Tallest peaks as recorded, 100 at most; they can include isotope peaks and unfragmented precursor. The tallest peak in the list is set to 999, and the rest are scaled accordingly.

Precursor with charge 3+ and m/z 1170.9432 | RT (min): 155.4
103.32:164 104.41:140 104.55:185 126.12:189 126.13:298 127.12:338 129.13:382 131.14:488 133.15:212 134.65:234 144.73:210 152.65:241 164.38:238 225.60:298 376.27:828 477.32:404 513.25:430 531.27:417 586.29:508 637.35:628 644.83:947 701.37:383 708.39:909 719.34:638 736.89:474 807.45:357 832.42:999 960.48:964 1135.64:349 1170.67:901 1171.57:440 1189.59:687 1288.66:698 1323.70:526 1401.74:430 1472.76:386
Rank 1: (tmt)-TEDSGLQTQVIAAATQC(cam)ALSTSQLVAC(cam)TK(tmt)
Est. probability: 0.99
Mods: a TMT 6/10/11-plex tag on the N-terminus, carbamidomethylation on C17, carbamidomethylation on C27 and a TMT 6/10/11-plex tag on K29
Chemical formula: C141[13C]8H254N38[15N]2O52S2
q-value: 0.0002
Precursor neutral mass: 3509.808 Da
Order taken from the database: T1-G5, T8-Q9, A12-L19, S20-T21, S22-L24
Ion assignments: reporter ion at 126.12, reporter ion at 126.13, reporter ion at 127.12, reporter ion at 129.13, reporter ion at 131.14, y1+ at 376.27, y2+ at 477.32, y3+ at 637.35, y4+ at 708.39, b5+ at 719.34, y5+ at 807.45, b6+ at 832.42, b7+ at 960.48, y8+ at 1135.64, b9+ at 1189.59, b10+ at 1288.66, y10+ at 1323.70, b11+ at 1401.74

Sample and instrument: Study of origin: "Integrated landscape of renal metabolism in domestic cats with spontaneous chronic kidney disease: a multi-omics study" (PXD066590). Taxonomy: Felis catus. The sample: material: kidney cortex. Protease for the digest: trypsin. MS used: Orbitrap Fusion Lumos.